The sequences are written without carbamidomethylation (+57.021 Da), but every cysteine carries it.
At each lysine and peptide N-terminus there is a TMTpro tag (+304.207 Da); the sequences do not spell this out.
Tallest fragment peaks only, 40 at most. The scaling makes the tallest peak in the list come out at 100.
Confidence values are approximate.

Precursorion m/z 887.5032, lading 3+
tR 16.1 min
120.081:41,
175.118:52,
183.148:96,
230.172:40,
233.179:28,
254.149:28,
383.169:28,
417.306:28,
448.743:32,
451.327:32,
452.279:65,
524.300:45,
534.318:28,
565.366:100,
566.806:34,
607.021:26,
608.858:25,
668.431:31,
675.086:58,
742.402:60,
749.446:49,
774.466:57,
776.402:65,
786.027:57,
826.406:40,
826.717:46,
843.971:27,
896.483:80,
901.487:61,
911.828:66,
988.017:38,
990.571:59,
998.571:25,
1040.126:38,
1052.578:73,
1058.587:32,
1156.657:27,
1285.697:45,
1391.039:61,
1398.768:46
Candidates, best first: {"FIPSM(ox)VGPILEVTLTPEVELR": "99%"}
Precursor mass error: +1.7 ppm
Protein: Dedicator of cytokinesis protein 5 (DOCK5, Q9H7D0)
Location: 1101-1121
Observed mass: 2659.488 Da
Order not shown by the fragments: P3-S4, V6-G7, P8-I9, V12-T15, P16-L20
Peak annotations: imm. F (120.081), y1 (175.118), internal-VGP (254.149), b1 (452.279), b2 (565.366), y6 (742.402), b4 (749.446), b5 (896.483), b7 (1052.578), y10 (1156.657), y11 (1285.697), y12 (1398.768)

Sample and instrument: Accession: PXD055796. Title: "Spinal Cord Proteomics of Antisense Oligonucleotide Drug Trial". The biological material was derived from Homo sapiens. The sample: run type: fraction series; material: spinal cord tissue; extract: high-pH reversed-phase peptide fraction; fraction: 24. enzyme=trypsin. The measurements used Orbitrap Astral as the mass spectrometer and HCD for fragmentation.